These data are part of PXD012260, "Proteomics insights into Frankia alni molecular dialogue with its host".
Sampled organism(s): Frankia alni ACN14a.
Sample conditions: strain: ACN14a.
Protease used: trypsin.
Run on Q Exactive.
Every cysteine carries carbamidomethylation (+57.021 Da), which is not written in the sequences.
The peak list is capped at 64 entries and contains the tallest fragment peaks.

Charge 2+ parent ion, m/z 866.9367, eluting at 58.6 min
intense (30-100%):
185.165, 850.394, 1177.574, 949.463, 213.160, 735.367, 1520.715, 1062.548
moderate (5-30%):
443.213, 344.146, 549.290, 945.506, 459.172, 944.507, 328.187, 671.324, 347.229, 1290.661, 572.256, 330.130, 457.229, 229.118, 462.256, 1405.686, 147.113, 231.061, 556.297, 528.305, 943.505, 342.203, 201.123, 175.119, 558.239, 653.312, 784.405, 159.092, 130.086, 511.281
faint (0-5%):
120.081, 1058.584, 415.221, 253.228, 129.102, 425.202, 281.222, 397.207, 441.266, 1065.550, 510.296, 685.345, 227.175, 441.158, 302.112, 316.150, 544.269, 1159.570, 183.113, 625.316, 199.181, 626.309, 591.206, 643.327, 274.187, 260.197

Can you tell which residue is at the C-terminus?
K, lysine.

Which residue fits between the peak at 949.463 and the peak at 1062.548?
That is a gap of 113.085, so it matches leucine or isoleucine (L/I) (residue mass 113.084).

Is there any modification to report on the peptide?
No reportable modification.

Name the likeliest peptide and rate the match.
LVDDLDLVDWSDSIK
Posterior probability: 99%

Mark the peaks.
129.102 -> y1-H2O | 130.086 -> y1-NH3 | 147.113 -> y1 | 159.092 -> imm W | 183.113 -> int SI-H2O | 185.165 -> a2 | 201.123 -> int SI | 213.160 -> b2 | 229.118 -> int DL | 231.061 -> int DD | 260.197 -> y2 | 302.112 -> int DW | 316.150 -> int DSI | 328.187 -> b3 | 330.130 -> int VDD | 342.203 -> int LDL | 344.146 -> int DDL | 347.229 -> y3 | 415.221 -> a4 | 425.202 -> b4-H2O | 443.213 -> b4 | 457.229 -> int DLDL | 459.172 -> int DDLD | 462.256 -> y4 | 528.305 -> a5 | 549.290 -> y5 | 556.297 -> b5 | 643.327 -> a6 | 653.312 -> b6-H2O | 671.324 -> b6 | 735.367 -> y6 | 784.405 -> b7 | 850.394 -> y7 | 949.463 -> y8 | 1062.548 -> y9 | 1159.570 -> y10-H2O | 1177.574 -> y10 | 1290.661 -> y11 | 1405.686 -> y12 | 1520.715 -> y13

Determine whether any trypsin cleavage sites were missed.
Zero missed sites.